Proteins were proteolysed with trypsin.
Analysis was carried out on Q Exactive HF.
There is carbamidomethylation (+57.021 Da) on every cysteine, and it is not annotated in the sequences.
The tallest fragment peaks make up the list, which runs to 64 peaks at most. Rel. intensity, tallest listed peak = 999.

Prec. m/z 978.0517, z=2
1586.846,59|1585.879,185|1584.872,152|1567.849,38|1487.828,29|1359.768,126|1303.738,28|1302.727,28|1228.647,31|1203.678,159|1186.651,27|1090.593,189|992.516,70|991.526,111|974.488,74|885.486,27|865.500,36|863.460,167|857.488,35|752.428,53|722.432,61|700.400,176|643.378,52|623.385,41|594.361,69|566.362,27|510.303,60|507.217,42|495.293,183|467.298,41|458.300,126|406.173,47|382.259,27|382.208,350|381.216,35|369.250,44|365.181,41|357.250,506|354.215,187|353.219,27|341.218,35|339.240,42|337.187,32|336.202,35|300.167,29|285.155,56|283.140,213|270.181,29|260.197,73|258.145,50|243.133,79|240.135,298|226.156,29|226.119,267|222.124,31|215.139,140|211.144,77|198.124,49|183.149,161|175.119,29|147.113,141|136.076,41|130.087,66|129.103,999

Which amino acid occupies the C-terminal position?
Residue: lysine (K).

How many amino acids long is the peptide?
Length: 18 residues.

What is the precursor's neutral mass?
1954.089 Da; that is (m/z − 1.00728) times 2.

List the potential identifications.
1. IEKPQGVIVQYGGQTPLK (prob. 99%)

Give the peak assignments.
147.113 → y1 +K
260.197 → y2 +L
357.250 → y3 +P
458.300 → y4 +T
643.378 → y6 +GQ
700.400 → y7 +G
863.460 → y8 +Y
991.526 → y9 +Q
1090.593 → y10 +V
1203.678 → y11 +I
1302.727 → y12 +V
1359.768 → y13 +G
1487.828 → y14 +Q
1584.872 → y15 +P
243.133 → b2 +IE
752.428 → b7
865.500 → b8 +I
129.103 → y1-H2O
130.087 → y1-NH3
339.240 → y3-H2O
974.488 → y9-NH3
1186.651 → y11-NH3
1567.849 → y15-NH3
353.219 → b3-H2O
215.139 → a2
270.181 → int GVI
283.140 → int PQG
285.155 → int QGV
341.218 → int IVQ
354.215 → int KPQ
369.250 → int GVIV
382.208 → int PQGV
406.173 → int QYGG
495.293 → int PQGVI
594.361 → int PQGVIV
136.076 → Imm-Y
1303.738 → y12 isotope
1585.879 → y15 isotope

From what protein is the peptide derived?
Carbamoyl phosphate synthase large chain (carB, B4F2U1, Proteus mirabilis), residues 632 to 649.

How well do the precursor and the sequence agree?
m/z (calc) = 978.0517; error = 0.0 ppm.